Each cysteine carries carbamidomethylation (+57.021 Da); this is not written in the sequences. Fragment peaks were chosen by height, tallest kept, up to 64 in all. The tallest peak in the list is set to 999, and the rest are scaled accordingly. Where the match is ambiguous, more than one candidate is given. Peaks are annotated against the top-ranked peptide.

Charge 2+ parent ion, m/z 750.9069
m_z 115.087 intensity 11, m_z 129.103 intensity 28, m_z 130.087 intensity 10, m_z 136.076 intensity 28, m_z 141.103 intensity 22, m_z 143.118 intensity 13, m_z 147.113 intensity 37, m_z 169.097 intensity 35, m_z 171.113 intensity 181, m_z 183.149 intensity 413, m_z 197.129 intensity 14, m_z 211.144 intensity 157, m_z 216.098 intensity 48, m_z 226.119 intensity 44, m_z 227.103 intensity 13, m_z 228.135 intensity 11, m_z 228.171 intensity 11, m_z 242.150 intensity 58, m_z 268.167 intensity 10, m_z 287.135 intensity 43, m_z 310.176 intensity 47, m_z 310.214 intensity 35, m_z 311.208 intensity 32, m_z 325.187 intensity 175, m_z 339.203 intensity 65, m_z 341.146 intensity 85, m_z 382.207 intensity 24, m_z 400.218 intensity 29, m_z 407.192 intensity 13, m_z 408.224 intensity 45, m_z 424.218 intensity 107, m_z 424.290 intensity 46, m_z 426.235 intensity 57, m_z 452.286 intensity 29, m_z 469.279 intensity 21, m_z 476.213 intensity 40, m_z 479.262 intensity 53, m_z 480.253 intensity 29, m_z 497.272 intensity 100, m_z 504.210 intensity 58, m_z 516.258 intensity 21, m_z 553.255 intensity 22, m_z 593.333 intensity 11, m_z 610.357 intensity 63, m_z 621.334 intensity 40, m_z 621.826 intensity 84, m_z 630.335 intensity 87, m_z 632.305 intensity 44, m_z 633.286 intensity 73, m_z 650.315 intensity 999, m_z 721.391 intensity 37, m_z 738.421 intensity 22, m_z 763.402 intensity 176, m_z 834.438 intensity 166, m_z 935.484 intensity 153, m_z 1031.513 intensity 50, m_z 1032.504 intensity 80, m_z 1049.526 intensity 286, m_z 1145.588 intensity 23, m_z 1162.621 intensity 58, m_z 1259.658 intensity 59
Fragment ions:
  129.103 y(1)-H2O
  130.087 y(1)-NH3
  136.076 immonium Y
  141.103 int. AP-CO
  143.118 a(2)
  147.113 y(1)
  169.097 int. AP
  171.113 b(2)
  183.149 int. PI-CO
  211.144 int. PI
  216.098 int. NT
  226.119 int. GAP
  227.103 int. PE
  228.135 int. IN
  242.150 b(3)
  287.135 int. NTA
  310.176 y(2)
  311.208 a(4)
  325.187 int. PIN
  339.203 b(4)
  341.146 int. PEN
  400.218 int. INTA
  407.192 y(3)-NH3
  424.218 y(3)
  424.290 a(5)
  426.235 int. PINT
  452.286 b(5)
  497.272 int. PINTA
  504.210 int. PENY
  516.258 y(9)-H2O^2
  553.255 y(4)
  610.357 int. PINTAI
  621.334 y(11)-H2O^2
  621.826 y(11)-NH3^2
  630.335 y(11)^2
  632.305 y(5)-H2O
  633.286 y(5)-NH3
  650.315 y(5)
  721.391 b(8)-NH3
  738.421 b(8)
  763.402 y(6)
  834.438 y(7)
  935.484 y(8)
  1031.513 y(9)-H2O
  1032.504 y(9)-NH3
  1049.526 y(9)
  1145.588 y(10)-NH3
  1162.621 y(10)
  1259.658 y(11)
First choice: LGAPINTAIPENYK, probability 99%
Elemental formula: C68H109N17O21
Share of listed intensity explained: 94%
Cleavages seen: 12 of 13
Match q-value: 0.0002
Residues the ladder does not order: L1-G2

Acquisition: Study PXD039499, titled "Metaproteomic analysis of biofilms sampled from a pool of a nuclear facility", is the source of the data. Conditions of this sample: organism: biofilm bacterial community (Sphingomonas, Caulobacter, Acidovorax); material: biofilm scraped from pool wall; setting: storage pool for radioactive materials in a nuclear facility. Digestion enzyme: trypsin. Spectra from Q Exactive HF.